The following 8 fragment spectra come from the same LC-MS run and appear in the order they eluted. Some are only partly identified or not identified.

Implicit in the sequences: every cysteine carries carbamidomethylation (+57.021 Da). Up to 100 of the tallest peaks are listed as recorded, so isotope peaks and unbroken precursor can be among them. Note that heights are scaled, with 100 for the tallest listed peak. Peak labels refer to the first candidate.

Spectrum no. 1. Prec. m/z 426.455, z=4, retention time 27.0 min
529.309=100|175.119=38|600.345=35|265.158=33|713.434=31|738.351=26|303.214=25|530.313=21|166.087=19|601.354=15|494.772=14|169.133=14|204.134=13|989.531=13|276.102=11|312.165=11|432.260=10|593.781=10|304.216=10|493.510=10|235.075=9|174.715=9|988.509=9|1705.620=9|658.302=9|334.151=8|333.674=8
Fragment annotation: no ion series assigned
Sequence: unassigned

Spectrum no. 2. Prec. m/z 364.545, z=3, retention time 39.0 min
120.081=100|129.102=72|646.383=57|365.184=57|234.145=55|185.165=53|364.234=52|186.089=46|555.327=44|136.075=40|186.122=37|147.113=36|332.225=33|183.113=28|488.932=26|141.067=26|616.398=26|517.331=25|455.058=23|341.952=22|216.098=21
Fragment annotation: no ion series assigned
Sequence: unidentified

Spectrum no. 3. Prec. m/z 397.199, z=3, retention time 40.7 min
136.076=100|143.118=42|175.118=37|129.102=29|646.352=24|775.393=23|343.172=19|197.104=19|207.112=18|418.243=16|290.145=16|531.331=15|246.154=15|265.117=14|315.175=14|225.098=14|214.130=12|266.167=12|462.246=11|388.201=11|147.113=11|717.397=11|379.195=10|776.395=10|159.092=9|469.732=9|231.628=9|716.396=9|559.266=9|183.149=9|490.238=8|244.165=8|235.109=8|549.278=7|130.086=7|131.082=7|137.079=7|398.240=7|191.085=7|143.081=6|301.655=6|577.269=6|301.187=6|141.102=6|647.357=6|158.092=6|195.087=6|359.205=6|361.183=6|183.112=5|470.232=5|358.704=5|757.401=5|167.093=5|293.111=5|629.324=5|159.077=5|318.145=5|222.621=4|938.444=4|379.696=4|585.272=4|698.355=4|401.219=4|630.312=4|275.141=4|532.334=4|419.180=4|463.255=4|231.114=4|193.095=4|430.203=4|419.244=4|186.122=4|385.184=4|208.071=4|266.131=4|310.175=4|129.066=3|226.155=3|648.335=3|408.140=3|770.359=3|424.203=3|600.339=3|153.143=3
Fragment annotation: no ion series assigned
Sequence: no confident match

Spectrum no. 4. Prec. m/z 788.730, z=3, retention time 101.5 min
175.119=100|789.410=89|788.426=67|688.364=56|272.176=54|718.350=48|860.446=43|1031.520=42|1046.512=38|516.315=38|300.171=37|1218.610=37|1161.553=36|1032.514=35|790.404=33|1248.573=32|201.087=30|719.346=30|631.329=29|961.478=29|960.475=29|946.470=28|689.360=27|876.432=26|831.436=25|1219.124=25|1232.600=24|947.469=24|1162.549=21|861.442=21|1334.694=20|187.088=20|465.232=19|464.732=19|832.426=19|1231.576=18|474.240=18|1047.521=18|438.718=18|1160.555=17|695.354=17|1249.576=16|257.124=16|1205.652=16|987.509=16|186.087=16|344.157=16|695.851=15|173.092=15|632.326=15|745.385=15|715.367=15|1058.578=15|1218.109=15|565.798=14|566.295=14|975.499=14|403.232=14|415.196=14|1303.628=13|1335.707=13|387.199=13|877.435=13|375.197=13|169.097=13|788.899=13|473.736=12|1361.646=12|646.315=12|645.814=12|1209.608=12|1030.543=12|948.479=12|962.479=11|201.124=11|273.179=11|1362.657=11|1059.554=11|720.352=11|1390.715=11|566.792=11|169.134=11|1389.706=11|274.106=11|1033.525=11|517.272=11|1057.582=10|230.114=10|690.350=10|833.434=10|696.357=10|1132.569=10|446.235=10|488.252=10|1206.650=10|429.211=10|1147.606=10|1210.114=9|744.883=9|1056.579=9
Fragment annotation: no ion series assigned
Sequence: unidentified
Some peaks fit a peptide that may have been co-isolated: M[Oxidation]NKGELVSAIAAEAELSNAAAER [z=3] - 175.12 = y1 | 375.20 = y3 | 446.24 = y4 | 517.27 = y5 | 718.35 = y7 | 831.44 = y8 | 946.47 = b9 | 960.48 = y9 | 1059.55 = b10 | 1160.56 = y11

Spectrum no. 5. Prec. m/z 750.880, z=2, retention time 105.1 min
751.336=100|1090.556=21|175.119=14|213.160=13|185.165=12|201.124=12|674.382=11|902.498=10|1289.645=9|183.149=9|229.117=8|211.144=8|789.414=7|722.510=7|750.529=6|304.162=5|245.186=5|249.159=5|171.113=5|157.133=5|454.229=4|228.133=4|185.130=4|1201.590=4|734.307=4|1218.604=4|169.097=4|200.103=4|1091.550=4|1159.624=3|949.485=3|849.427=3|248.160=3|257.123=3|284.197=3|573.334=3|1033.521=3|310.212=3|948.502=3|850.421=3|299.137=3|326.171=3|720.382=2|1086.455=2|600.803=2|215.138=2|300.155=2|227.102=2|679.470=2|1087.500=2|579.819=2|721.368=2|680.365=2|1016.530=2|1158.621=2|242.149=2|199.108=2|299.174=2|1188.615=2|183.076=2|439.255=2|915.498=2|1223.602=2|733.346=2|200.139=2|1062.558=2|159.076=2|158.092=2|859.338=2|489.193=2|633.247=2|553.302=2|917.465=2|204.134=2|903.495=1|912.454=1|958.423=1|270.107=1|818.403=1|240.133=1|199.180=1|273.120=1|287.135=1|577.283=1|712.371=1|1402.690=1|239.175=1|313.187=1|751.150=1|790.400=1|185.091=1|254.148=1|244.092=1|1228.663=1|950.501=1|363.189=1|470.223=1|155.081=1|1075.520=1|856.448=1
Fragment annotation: no ion series assigned
Sequence: no peptide assigned

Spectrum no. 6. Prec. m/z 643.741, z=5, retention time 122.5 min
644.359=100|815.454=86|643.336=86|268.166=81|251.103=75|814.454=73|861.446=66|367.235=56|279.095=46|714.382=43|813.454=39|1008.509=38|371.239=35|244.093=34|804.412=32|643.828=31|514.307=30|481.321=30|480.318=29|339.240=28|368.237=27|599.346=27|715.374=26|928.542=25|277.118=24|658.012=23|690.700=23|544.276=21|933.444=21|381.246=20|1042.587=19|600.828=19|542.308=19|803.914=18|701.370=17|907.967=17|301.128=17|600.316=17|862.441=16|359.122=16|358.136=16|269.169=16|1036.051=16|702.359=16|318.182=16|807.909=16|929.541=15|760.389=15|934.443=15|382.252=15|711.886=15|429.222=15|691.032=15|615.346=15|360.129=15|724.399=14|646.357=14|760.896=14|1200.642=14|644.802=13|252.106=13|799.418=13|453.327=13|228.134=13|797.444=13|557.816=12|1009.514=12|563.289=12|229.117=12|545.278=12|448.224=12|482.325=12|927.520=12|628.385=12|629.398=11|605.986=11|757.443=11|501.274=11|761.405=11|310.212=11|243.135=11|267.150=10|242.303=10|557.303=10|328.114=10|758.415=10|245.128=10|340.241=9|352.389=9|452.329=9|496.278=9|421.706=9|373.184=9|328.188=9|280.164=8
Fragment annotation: 861.45 = b23³⁺ | 804.41 = b7 | 514.31 = a5 | 690.70 = y18³⁺ | 933.44 = b8 | 542.31 = b5 | 803.91 = y13²⁺ | 907.97 = y15²⁺ | 934.44 = b8+i | 711.89 = y11²⁺ | 429.22 = b4 | 691.03 = y18³⁺+i | 646.36 = y10-NH3²⁺
Sequence: RASNIFDELVVGVAHSPNKRPFFSLEER, probability 70%

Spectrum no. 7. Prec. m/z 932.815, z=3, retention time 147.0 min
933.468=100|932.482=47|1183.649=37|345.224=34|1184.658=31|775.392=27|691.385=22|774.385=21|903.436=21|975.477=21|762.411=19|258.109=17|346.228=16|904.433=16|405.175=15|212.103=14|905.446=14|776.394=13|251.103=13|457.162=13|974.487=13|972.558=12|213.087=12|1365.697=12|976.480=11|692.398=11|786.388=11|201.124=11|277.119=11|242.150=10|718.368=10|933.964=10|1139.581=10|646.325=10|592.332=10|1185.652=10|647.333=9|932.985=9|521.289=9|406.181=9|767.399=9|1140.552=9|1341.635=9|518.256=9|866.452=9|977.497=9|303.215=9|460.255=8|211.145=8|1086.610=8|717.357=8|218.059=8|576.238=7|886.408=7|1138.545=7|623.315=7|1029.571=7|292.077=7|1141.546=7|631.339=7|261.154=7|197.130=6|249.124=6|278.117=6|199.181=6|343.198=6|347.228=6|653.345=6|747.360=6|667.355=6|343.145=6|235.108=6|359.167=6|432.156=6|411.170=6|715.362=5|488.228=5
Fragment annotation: 1183.65 = y12 | 1184.66 = y12+i | 691.39 = y6 | 762.41 = y7 | 212.10 = internal PGG | 972.56 = y9 | 242.15 = internal AGI | 592.33 = y12²⁺ | 1185.65 = y12+2i | 521.29 = y4 | 460.26 = internal IAFQ | 1086.61 = y11 | 623.32 = b7-NH3 | 1029.57 = y10 | 359.17 = internal FPGG | 411.17 = b5-NH3
Sequence: NANAGIVVGITPDEDFPGGPLAGIAFQR, probability 90%
Bond coverage: 7 of 27; Organism: Cupriavidus metallidurans
Probably co-isolated: FEQLLDLCGVDYSDYAEGAWDGLR [z=3] - 277.12 = b2 | 345.22 = y3 | 405.18 = b3 | 518.26 = b4 | 631.34 = b5 | 646.33 = y5 | 774.39 = y7

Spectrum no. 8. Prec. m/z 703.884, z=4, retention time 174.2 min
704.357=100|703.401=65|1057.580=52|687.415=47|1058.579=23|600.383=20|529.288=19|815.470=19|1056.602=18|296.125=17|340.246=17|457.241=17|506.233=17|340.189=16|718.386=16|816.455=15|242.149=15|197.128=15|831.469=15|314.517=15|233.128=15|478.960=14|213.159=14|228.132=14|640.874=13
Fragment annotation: 687.42 = y7 | 600.38 = y6 | 815.47 = y8 | 1056.60 = y11 | 296.13 = b3-H2O | 242.15 = internal GAL
Sequence: DTPYPVPPAMLAQVIYGALQSGLIAAR, probability 60%

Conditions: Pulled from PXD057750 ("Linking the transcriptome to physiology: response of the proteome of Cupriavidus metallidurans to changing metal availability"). Sample source (organism): Cupriavidus metallidurans CH34. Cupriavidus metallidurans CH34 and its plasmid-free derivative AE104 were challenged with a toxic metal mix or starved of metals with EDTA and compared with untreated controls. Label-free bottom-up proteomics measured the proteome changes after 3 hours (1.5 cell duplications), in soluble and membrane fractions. Experimental condition: medium: Tris-buffered mineral salt medium with sodium gluconate. Digestion enzyme: trypsin. Fragment spectra were generated by HCD and measured on Orbitrap Exploris 480.